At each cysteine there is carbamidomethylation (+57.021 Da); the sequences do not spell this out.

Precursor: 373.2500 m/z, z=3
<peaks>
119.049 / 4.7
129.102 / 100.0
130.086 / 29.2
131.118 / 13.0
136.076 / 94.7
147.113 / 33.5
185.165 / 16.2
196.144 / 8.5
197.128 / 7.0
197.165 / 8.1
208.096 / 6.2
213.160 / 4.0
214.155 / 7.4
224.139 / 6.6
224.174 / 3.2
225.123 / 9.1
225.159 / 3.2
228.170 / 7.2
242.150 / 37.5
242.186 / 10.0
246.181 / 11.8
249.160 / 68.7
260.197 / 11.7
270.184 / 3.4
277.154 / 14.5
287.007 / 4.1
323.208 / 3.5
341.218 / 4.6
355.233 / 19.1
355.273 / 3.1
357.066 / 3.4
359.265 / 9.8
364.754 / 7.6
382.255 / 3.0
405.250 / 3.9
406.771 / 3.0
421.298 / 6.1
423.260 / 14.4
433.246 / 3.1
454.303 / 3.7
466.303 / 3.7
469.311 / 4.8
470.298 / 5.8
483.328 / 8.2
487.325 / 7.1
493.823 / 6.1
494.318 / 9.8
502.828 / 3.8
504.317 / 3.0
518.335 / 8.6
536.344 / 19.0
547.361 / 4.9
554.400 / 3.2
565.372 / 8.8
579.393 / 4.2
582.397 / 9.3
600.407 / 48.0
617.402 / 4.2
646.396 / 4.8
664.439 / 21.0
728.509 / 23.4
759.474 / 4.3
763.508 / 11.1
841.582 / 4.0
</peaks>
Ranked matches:
1) LYLKLQIVK [0.99]
Modifications: none
Precursor error: +1.0 ppm
Matched intensity: 74%
Backbone bonds with an ion: 8 of 8
Organism: Homo sapiens
Observed mass: 1116.728 Da
Peaks accounted for:
129.10: y1-H2O
130.09: y1-NH3
136.08: immonium Y
147.11: y1
185.17: int. IV-CO
213.16: int. IV
214.16: int. LQ-CO
228.17: y2-H2O
242.15: int. LQ
242.19: int. LK
246.18: y2
249.16: a2
277.15: b2
341.22: int. QIV
355.23: int. LQI
355.27: int. LKL
359.27: y3
364.75: y6 2+
405.25: int. YLK
421.30: y7 2+
454.30: int. LQIV
469.31: y4-H2O
470.30: y4-NH3
483.33: int. LKLQ
487.33: y4
494.32: y8-NH3 2+
502.83: y8 2+
518.34: b4
600.41: y5
728.51: y6
759.47: b6
841.58: y7

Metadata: The sample was sourced from Homo sapiens. For digestion, trypsin was used. The technique used to fragment the peptides was HCD.